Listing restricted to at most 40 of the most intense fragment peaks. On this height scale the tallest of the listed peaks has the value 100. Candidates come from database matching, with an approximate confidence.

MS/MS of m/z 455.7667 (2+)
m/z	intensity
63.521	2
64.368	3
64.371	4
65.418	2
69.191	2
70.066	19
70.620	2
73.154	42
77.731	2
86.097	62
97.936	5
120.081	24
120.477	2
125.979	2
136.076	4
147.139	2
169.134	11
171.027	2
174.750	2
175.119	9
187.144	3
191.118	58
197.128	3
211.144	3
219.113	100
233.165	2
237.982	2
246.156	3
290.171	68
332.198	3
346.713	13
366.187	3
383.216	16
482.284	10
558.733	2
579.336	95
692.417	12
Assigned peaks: 70.066 (imm P), 86.097 (imm L/I), 120.081 (imm F), 169.134 (int(PV-28)), 175.119 (y1), 191.118 (a2), 197.128 (int(PV)), 211.144 (int(LP)), 219.113 (b2), 246.156 (y2), 290.171 (y5(2+)), 332.198 (b3), 346.713 (y6(2+)), 366.187 (y3-17), 383.216 (y3), 482.284 (y4), 579.336 (y5), 692.417 (y6)
Putative IDs:
1. AFLPVHAR - 99%
Modifications: none; Chemical formula: C43H67N13O9; Precursor error: +0.4 ppm; Bond coverage: 6 of 7; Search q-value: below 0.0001; Protein match: Vitellogenin (NEMVEDRAFT_v1g205229, A7S177); Organism: Nematostella vectensis; Observed mass: 909.519 Da; Residues whose order the peaks leave open: A1-F2

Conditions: Sample species: Nematostella vectensis. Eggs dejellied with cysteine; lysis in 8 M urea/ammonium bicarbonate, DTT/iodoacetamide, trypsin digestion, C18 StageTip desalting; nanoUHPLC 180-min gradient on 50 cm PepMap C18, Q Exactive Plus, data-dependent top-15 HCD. Digestion of the proteins employed trypsin. Fragmented using HCD.